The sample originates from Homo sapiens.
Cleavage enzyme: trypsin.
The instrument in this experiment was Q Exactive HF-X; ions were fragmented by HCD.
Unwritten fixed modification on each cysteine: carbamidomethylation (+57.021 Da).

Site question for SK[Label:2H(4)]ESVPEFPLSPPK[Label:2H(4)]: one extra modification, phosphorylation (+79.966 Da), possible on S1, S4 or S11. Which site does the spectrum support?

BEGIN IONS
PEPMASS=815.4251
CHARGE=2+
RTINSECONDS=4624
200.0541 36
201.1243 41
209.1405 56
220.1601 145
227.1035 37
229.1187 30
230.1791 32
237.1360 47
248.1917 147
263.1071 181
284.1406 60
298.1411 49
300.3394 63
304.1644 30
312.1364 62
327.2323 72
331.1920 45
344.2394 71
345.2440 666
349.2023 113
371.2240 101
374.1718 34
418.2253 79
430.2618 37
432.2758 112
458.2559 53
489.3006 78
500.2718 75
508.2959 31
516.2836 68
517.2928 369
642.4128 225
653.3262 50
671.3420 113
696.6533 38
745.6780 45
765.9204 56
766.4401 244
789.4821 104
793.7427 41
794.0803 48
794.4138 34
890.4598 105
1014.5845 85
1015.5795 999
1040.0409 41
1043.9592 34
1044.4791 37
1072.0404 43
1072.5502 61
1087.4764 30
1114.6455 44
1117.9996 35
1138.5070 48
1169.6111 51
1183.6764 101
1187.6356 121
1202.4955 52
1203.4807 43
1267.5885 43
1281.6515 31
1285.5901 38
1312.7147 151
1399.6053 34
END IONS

Result: site S4, SK[Label:2H(4)]ES[Phospho]VPEFPLSPPK[Label:2H(4)]. The observation of b2 at 220.1601, b3 at 349.2023 and y11 at 1281.6515 is consistent with S4 and inconsistent with S1. Ion evidence (y4 at 432.2758, y6 at 642.4128 and y9 at 1015.5795) fits S4, not S11.

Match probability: 0.99
Peak annotations:
mz,ion
1015.58,y9
345.24,y3
517.29,b5-H3PO4
766.44,precursor-H3PO4(2+)
642.41,y6
1312.71,y12-H3PO4
248.19,y2
220.16,b2
1187.64,b11-H3PO4
349.20,b3
671.34,internal PEFPLS
432.28,y4
890.46,b8-H3PO4
789.48,y7
1183.68,y11-H3PO4
418.23,b4-H3PO4
327.23,y3-H2O
331.19,b3-H2O
1114.65,y10
1267.59,b11-H2O
201.12,internal LS
227.10,internal PE
374.17,internal PEF
230.18,y2-H2O
508.30,y9(2+)
1281.65,y11